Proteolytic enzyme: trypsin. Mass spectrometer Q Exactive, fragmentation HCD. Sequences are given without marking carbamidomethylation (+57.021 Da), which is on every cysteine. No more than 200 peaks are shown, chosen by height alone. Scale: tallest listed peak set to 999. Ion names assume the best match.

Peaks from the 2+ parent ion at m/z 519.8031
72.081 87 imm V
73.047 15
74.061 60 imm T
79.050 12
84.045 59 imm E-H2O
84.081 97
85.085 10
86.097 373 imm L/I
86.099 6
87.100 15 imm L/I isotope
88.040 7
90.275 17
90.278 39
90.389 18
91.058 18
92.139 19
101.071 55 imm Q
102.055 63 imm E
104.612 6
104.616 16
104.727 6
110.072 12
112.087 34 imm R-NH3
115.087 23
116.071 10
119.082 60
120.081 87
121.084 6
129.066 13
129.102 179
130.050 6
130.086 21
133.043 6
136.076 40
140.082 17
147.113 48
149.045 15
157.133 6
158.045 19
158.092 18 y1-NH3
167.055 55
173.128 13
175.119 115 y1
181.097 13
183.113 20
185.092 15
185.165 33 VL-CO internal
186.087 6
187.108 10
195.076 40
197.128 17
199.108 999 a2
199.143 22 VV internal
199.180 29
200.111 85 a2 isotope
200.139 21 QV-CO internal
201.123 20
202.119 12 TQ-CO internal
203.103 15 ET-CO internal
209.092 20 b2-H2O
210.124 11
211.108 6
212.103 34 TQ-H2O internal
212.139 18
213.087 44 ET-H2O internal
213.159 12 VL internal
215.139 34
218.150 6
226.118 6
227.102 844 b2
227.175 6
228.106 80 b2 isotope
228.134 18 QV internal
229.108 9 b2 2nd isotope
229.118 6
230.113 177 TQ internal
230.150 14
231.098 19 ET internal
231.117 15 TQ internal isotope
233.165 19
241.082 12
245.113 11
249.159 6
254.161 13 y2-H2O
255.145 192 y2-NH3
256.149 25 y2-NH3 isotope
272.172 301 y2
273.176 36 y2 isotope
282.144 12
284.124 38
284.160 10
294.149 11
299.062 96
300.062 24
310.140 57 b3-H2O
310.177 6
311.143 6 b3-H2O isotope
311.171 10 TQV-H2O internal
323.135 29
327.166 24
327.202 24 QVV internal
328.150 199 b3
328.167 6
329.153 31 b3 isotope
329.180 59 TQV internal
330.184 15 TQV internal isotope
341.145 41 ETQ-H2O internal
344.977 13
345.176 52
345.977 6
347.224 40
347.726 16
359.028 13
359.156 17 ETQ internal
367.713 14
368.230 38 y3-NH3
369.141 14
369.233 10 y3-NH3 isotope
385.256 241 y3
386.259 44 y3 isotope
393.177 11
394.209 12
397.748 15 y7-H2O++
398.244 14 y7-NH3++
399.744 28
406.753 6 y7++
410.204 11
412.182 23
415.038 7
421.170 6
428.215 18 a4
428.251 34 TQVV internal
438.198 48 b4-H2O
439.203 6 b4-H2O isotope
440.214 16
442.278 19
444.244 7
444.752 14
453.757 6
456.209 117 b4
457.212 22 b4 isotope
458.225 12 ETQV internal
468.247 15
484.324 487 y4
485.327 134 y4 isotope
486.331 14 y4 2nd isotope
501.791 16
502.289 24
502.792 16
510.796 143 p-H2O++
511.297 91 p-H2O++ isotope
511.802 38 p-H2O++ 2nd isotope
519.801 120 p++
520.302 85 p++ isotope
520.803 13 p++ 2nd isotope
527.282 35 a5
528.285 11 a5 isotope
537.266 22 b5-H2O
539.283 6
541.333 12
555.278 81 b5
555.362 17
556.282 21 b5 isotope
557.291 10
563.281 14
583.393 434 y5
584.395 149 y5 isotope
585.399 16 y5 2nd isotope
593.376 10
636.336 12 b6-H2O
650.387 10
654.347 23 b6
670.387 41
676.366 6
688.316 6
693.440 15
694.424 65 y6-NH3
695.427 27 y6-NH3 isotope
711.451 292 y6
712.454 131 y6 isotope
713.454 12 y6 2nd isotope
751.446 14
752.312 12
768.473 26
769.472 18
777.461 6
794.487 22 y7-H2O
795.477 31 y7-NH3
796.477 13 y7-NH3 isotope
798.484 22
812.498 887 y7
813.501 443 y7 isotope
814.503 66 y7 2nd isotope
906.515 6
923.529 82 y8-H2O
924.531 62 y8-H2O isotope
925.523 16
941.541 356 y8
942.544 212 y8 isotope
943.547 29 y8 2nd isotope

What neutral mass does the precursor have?
Take the m/z, subtract 1.00728, multiply what remains by 2, and you get 1037.592 Da.

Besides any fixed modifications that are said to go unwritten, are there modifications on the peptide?
No, none to report.

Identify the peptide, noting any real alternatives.
PETQVVLPR
Posterior probability: 0.95

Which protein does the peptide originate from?
Phosphoribosylamine--glycine ligase (purD, A3DEU8, Acetivibrio thermocellus), residues 291 to 299 (other genes whose proteins hold it: 2).